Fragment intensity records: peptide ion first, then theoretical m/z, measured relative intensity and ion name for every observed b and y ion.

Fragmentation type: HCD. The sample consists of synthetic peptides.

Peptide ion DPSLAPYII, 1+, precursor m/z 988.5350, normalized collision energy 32
<peaks>
    132.102   3% (y1)
    213.087   9% (b2)
    245.186   41% (y2)
    300.119   34% (b3)
    408.249   11% (y3)
    413.203   24% (b4)
    484.240   94% (b5)
    505.302   100% (y4)
    576.339   19% (y5)
    581.293   6% (b6)
    857.440   6% (b8)
</peaks>

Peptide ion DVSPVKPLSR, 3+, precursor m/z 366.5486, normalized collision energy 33
<peaks>
    175.119   47% (y1)
    215.103   10% (b2)
    236.648   3% (y4++)
    262.151   4% (y2)
    300.695   6% (y5++)
    350.229   2% (y6++)
    375.235   6% (y3)
    398.756   15% (y7++)
    442.272   16% (y8++)
    472.288   100% (y4)
    600.383   48% (y5)
    699.451   30% (y6)
    796.504   4% (y7)
</peaks>

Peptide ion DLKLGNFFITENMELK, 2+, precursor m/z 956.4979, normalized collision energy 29
<peaks>
    147.113   21% (y1)
    229.118   8% (b2)
    260.197   25% (y2)
    357.213   16% (b3)
    389.239   10% (y3)
    470.297   65% (b4)
    520.280   6% (y4)
    527.319   17% (b5)
    634.323   23% (y5)
    641.362   12% (b6)
    762.382   6% (b13++)
    763.365   15% (y6)
    778.395   5% (y13++)
    788.430   12% (b7)
    842.442   60% (y14++)
    864.413   52% (y7)
    898.984   31% (y15++)
    935.499   8% (b8)
    977.497   44% (y8)
    1048.583   14% (b9)
    1124.566   54% (y9)
    1271.634   29% (y10)
    1278.673   6% (b11)
    1385.677   24% (y11)
    1392.716   7% (b12)
    1442.698   100% (y12)
    1523.756   6% (b13)
    1555.782   52% (y13)
    1652.799   8% (b14)
</peaks>

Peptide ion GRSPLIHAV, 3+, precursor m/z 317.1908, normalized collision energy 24
<peaks>
    118.086   4% (y1)
    189.123   3% (y2)
    199.611   6% (b4++)
    214.130   17% (b2)
    301.162   100% (b3)
    325.205   3% (y6++)
    326.182   30% (y3)
    381.224   4% (b7++)
    398.215   6% (b4)
    439.266   65% (y4)
    511.299   9% (b5)
    552.350   12% (y5)
    624.383   5% (b6)
</peaks>

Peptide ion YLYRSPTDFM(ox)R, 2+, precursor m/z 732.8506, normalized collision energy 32
<peaks>
    175.119   29% (y1)
    277.155   19% (b2)
    322.154   2% (y2)
    390.706   1% (b6++)
    440.218   2% (b3)
    469.223   31% (y3)
    498.743   2% (b8++)
    513.245   1% (y8++)
    572.277   2% (b9++)
    584.250   1% (y4)
    596.319   16% (b4)
    683.351   11% (b5)
    782.350   7% (y6)
    869.382   9% (y7)
    881.452   3% (b7)
    996.479   100% (b8)
    1143.547   9% (b9)
    1290.582   3% (b10)
    1301.631   2% (y10)
</peaks>

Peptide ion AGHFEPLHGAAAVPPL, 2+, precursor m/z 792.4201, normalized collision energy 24
<peaks>
    132.102   1% (y1)
    229.155   9% (y2)
    266.125   1% (b3)
    326.207   100% (y3)
    413.193   1% (b4)
    425.276   1% (y4)
    473.730   1% (b9++)
    509.249   1% (b10++)
    542.236   2% (b5)
    544.767   4% (b11++)
    580.286   11% (b12++)
    629.820   11% (b13++)
    678.346   5% (b14++)
    726.873   1% (b15++)
    728.391   1% (y14++)
    752.373   1% (b7)
    889.432   2% (b8)
    946.453   1% (b9)
    1017.490   1% (b10)
    1042.604   1% (y11)
    1088.527   2% (b11)
    1159.564   7% (b12)
    1171.647   1% (y12)
    1258.633   55% (b13)
</peaks>

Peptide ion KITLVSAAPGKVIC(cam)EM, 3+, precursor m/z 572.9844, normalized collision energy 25
<peaks>
    150.058   34% (y1)
    279.101   9% (y2)
    321.713   3% (b6++)
    357.231   9% (b7++)
    392.750   14% (b8++)
    439.132   11% (y3)
    467.230   100% (y8++)
    502.749   6% (y9++)
    555.386   8% (b5)
    583.369   5% (b12++)
    639.911   9% (b13++)
    642.419   9% (b6)
    713.456   51% (b7)
    719.926   8% (b14++)
    784.493   50% (b8)
    836.400   7% (y7)
    933.453   63% (y8)
</peaks>

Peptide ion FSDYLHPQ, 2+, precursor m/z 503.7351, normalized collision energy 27
<peaks>
    147.076   5% (y1)
    235.108   60% (b2)
    244.129   59% (y2)
    329.171   1% (y5++)
    350.135   20% (b3)
    381.188   26% (y3)
    386.685   1% (y6++)
    430.201   3% (y7++)
    430.701   1% (b7++)
    494.272   21% (y4)
    513.198   3% (b4)
    626.282   4% (b5)
    657.336   29% (y5)
    763.341   6% (b6)
    772.362   100% (y6)
    859.394   99% (y7)
    860.394   36% (b7)
</peaks>

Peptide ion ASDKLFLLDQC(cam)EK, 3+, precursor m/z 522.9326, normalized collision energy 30
<peaks>
    147.113   10% (y1)
    159.076   8% (b2)
    258.145   4% (b5++)
    276.155   4% (y2)
    340.139   3% (y5++)
    388.221   2% (b7++)
    396.681   6% (y6++)
    402.198   5% (b4)
    436.186   20% (y3)
    515.282   13% (b5)
    564.245   23% (y4)
    647.347   4% (y10++)
    662.351   62% (b6)
    679.272   100% (y5)
    704.861   8% (y11++)
    748.377   10% (y12++)
    775.435   53% (b7)
    792.356   55% (y6)
    888.519   3% (b8)
    905.440   13% (y7)
    1052.508   10% (y8)
    1165.592   4% (y9)
</peaks>

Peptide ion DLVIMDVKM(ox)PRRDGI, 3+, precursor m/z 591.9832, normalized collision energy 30
<peaks>
    132.102   1% (y1)
    229.118   51% (b2)
    328.187   23% (b3)
    430.724   1% (y7++)
    441.271   3% (b4)
    494.771   2% (y8++)
    544.306   13% (y9++)
    601.819   21% (y10++)
    667.339   73% (y11++)
    713.405   1% (y6)
    723.881   100% (y12++)
    773.416   51% (y13++)
</peaks>

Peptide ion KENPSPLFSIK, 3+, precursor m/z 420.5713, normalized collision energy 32
<peaks>
    147.113   38% (y1)
    247.652   1% (y4++)
    258.145   9% (b2)
    260.197   23% (y2)
    278.640   5% (b5++)
    327.166   9% (b6++)
    347.229   23% (y3)
    352.721   13% (y6++)
    372.188   100% (b3)
    469.241   18% (b4)
    494.297   42% (y4)
    556.273   11% (b5)
    607.381   19% (y5)
    704.434   85% (y6)
    766.409   3% (b7)
</peaks>